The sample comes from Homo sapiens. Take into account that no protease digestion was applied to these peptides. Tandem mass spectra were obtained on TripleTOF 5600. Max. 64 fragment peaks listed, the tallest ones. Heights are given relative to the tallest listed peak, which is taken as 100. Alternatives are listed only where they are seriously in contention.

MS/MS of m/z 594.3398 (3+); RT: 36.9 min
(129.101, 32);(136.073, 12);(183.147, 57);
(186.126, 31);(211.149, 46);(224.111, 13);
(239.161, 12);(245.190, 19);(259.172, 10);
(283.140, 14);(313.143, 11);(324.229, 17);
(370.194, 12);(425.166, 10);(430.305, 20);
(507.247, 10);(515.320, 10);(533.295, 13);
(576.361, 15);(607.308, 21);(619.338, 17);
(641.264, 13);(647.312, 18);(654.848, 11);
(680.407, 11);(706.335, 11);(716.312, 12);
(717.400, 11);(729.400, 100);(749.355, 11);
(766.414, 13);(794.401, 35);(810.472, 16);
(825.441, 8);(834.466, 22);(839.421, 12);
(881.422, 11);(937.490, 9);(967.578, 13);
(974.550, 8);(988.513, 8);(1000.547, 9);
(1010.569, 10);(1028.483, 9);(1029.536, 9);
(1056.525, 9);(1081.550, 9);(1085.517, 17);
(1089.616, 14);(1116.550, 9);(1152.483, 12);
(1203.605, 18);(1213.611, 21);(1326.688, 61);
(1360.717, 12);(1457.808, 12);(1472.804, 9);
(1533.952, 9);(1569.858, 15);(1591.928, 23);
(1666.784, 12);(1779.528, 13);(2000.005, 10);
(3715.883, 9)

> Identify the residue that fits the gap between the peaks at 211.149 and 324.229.
Gap of 113.080 observed, consistent with residue mass 113.084 for leucine or isoleucine (L/I).

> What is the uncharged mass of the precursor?
1779.998 Da, where the mass equals 3 times (m/z − 1.00728).

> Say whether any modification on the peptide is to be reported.
No reportable modification.

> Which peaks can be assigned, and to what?
136.073: immonium Y | 183.147: a2 | 211.149: b2 | 245.190: y2 | 324.229: b3 | 430.305: y4 | 647.312: int(PSGKNY) | 729.400: y13++ | 825.441: b15++ | 834.466: y15++ | 974.550: y8 | 1360.717: y12 | 1457.808: y13

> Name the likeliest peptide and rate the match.
IPIPSGKNYFSFGKIL [secure, 99%]